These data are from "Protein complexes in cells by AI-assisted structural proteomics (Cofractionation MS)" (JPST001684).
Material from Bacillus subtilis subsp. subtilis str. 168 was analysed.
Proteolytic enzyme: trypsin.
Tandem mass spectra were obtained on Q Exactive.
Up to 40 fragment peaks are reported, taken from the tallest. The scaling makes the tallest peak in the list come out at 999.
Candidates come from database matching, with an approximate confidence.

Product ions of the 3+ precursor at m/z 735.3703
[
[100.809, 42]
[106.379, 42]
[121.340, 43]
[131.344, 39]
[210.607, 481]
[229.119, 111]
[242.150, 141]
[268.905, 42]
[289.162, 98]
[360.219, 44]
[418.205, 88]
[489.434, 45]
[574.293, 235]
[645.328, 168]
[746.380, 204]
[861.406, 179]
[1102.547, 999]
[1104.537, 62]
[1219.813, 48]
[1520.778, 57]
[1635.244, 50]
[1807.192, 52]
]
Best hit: QDIEELRSKMVELQSENR (uncertain, 60%)
Peak identities: y2 (289.162); y3 (418.205); y6 (746.380); parent++ (1102.547)